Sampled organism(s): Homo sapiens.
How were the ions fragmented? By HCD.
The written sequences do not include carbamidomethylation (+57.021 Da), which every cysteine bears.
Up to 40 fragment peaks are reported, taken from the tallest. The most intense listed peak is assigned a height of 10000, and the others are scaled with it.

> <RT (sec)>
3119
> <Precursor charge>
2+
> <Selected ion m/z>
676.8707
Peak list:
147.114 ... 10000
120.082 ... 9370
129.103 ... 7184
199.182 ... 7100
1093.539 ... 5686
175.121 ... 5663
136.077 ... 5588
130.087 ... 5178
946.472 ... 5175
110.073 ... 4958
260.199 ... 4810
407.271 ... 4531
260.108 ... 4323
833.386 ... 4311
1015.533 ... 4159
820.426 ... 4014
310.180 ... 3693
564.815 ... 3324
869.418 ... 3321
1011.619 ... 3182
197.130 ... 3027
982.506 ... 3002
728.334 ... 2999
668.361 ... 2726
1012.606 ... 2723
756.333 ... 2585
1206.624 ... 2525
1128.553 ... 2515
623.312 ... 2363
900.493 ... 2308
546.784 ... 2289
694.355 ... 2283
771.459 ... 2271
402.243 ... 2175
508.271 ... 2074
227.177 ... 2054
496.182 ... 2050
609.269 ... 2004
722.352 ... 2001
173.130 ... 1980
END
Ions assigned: y(1) 147.114, y(2) 260.199, y(3) 407.271, y(6) 771.459, y(7) 900.493, y(8) 1015.533, y(8)^2 508.271, y(9)^2 564.815, b(7) 833.386, b(8) 946.472, b(9) 1093.539, b(10) 1206.624, y(1)-H2O 129.103, y(1)-NH3 130.087, a(2) 197.130, precursor-NH3^2 668.361, int(LL-CO) 199.182, int(LL) 227.177, int(DENH) 496.182, immonium H 110.073, immonium F 120.082
Sequence: [-17.0265]-QLLDENHLFIK
Chance of being right: 0.99
Other possibilities: -
Elemental formula: C63H97N15O18 | Precursor mass error: +9.8 ppm | Backbone bonds with an ion: 8 of 10 | From protein: DET1 homolog (DET1, Q7L5Y6) | Location: 335-345 | Species: Homo sapiens | Residues whose order the peaks leave open: Q1-L2, N6-H7